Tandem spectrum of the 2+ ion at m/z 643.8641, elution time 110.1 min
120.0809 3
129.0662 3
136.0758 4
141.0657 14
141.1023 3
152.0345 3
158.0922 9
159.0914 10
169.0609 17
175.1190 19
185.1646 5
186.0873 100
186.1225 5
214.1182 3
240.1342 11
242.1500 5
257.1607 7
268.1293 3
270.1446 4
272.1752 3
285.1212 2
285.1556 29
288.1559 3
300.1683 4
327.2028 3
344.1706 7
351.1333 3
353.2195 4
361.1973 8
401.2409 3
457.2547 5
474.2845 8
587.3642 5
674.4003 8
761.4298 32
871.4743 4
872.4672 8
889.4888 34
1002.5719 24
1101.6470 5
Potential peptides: {"ANVLQSSILWR": 0.99}
PTMs: none | Monoisotopic mass: 1285.7143 Da | Share of listed intensity explained: 87% | Bond coverage: 9 of 10 | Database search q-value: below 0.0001 | Species: Proteus mirabilis | Neutral mass: 1285.714 Da | Order taken from the database: A1-N2
What each peak is:
175.1190 → y(1)
361.1973 → y(2)
474.2845 → y(3)
587.3642 → y(4)
674.4003 → y(5)
761.4298 → y(6)
889.4888 → y(7)
1002.5719 → y(8)
1101.6470 → y(9)
186.0873 → b(2)
285.1556 → b(3)
344.1706 → y(2)-17
457.2547 → y(3)-17
871.4743 → y(7)-18
872.4672 → y(7)-17
169.0609 → b(2)-17
268.1293 → b(3)-17
158.0922 → a(2)
257.1607 → a(3)
186.1225 → internal NV-28
214.1182 → internal NV
242.1500 → internal LQ
270.1446 → internal SSI-18
272.1752 → internal LW-28
288.1559 → internal SSI
300.1683 → internal LW
327.2028 → internal NVL
401.2409 → internal SSIL
159.0914 → Imm-W

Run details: Species in the dataset: Candida albicans and Proteus mirabilis HI4320. The sample: strain: HI4320; medium: KBM cell culture medium; treatment: none (unconditioned medium); time: 5 h. Peptides were generated by digestion with trypsin. Tandem mass spectra were obtained on Q Exactive HF.